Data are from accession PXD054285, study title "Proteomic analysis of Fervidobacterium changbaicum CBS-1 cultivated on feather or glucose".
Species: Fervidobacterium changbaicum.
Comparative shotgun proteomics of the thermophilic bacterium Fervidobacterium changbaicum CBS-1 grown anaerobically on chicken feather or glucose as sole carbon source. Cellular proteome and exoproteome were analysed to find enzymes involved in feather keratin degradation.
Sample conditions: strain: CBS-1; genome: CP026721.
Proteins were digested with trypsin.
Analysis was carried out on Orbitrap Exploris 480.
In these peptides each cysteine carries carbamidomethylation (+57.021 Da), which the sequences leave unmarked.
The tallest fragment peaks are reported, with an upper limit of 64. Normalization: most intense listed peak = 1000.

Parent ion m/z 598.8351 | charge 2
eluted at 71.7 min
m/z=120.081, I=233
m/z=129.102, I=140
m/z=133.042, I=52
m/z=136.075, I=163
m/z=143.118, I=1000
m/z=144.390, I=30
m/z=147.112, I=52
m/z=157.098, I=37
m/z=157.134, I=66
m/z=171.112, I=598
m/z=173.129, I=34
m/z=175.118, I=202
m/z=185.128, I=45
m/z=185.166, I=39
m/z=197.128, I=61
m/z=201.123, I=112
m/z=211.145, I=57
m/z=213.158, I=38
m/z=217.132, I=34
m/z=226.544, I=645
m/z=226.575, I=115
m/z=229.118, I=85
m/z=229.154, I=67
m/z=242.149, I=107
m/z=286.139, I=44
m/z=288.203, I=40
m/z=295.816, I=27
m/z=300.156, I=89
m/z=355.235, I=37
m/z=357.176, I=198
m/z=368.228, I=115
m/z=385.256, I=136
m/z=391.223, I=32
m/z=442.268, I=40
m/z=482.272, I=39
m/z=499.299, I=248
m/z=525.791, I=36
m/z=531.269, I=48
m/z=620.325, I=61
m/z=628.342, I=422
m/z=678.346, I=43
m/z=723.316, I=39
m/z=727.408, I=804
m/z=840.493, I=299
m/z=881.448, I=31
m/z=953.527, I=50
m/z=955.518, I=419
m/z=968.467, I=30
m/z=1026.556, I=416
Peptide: GIADIVENPIR - 99%
Mods: none
Molecular formula: C52H89N15O17
Theoretical neutral mass: 1195.6561 Da
Precursor mass error: -0.4 ppm
Cleavages seen: 9 of 10
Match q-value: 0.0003
Protein: Purine nucleoside phosphorylase (CBS1_08990, A0ABX5QTJ5)
Protein's organism: Fervidobacterium changbaicum
Measured neutral mass: 1195.656 Da
Specificity: one end was not made by the enzyme
Order taken from the database: G1-I2
Assigned peaks:
  143.118 a2
  157.134 int IA-CO
  171.112 b2
  175.118 y1
  185.128 int IA
  185.166 int IV-CO
  201.123 int DI-CO
  211.145 int PI
  213.158 int IV
  229.118 int DI
  242.149 b3
  288.203 y2
  300.156 int IAD
  357.176 b4
  368.228 y3-NH3
  385.256 y3
  482.272 y4-NH3
  499.299 y4
  628.342 y5
  727.408 y6
  840.493 y7
  955.518 y8
  1026.556 y9